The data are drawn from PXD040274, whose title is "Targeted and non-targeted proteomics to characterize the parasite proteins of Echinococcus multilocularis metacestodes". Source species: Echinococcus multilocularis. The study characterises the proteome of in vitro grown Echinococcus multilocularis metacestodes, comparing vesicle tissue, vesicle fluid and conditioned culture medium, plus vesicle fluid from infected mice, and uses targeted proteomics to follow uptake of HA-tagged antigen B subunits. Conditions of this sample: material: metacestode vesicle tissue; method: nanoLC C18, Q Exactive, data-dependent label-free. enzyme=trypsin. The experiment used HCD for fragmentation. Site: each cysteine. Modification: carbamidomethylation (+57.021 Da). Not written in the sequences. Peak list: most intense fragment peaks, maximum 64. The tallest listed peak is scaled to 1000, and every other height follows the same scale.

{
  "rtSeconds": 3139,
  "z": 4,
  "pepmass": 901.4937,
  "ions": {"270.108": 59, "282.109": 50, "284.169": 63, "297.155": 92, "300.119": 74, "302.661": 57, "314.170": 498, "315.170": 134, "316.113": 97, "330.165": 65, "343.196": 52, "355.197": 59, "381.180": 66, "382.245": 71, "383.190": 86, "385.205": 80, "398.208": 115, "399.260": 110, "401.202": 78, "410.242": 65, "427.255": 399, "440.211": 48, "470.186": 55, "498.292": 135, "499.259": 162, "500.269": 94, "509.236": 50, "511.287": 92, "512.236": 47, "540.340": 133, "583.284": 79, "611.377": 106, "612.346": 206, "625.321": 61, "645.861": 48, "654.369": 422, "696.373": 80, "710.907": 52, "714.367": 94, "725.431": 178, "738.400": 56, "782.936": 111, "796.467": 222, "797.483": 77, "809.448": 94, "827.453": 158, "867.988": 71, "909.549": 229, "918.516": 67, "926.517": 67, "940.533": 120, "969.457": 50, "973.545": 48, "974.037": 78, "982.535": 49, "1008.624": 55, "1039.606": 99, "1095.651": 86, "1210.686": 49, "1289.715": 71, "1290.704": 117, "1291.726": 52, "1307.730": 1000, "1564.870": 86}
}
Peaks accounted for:
1307.730: y12
314.170: b3
654.369: y12^2
427.255: b4
909.549: y8
796.467: y7
612.346: y5
725.431: y6
499.259: y4
827.453: b8
540.340: b5
940.533: b9
1290.704: y12-NH3
398.208: y3
782.936: y15^2
399.260: a4
611.377: b6
1039.606: b10
316.113: internal ADE
809.448: b8-H2O
1564.870: y15
1095.651: y10
974.037: y19-NH3^2
401.202: internal IASE
300.119: internal PDS
867.988: y17^2
1289.715: y12-H2O
918.516: y18^2
330.165: internal SEL
284.169: y2
355.197: internal GSIP
1008.624: y9
343.196: internal TLQ
710.907: y13^2
282.109: internal PDS-H2O
1210.686: y11
982.535: y19^2
645.861: y12-NH3^2
973.545: y19-H2O^2
Assignment: IAELIASELVADEATLQTGIGSIPDSVLALLTNHK
Match confidence: almost certain
Error: +0.1 ppm
Share of listed intensity explained: 76%
Cleavages seen: 23 of 34
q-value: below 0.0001
From protein: Acetyl coenzyme A hydrolase transferase (EmuJ_001087900, A0A068YM40)
Location: 230-264
Protein's organism: Echinococcus multilocularis
Observed mass: 3601.946 Da